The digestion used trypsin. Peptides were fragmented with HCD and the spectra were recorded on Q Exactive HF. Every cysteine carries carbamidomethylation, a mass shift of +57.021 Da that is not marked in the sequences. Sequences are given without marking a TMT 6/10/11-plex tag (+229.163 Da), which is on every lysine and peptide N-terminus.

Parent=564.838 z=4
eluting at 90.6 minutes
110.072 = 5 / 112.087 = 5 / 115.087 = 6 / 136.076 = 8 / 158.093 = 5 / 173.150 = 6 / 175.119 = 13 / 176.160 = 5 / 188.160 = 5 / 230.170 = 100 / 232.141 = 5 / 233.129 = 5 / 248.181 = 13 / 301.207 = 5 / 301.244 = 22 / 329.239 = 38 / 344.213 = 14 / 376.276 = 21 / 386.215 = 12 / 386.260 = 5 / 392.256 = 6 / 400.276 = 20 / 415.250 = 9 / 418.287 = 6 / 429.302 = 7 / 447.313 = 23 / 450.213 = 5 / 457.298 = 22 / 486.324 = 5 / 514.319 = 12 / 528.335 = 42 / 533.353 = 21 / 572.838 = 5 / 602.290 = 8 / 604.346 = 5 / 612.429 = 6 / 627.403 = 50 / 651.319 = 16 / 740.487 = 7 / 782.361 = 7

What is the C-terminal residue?
The residue is lysine (K).

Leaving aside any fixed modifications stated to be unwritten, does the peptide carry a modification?
No, none.

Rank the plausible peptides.
ANVIRPYTPISRPDAK
Estimated probability: 0.99

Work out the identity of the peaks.
imm(R-NH3) at 112.087 | imm(Y) at 136.076 | tag ion at 230.170 | b1+ at 301.207 | y1+ at 376.276 | b5++ at 392.256 | b2+ at 415.250 | y2-H2O+ at 429.302 | y2+ at 447.313 | a3+ at 486.324 | b3+ at 514.319 | b8++ at 572.838 | b4+ at 627.403

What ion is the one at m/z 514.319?
m/z 514.319 is labelled b3+, which refers to the first 3 residues (ANV), charge 1+.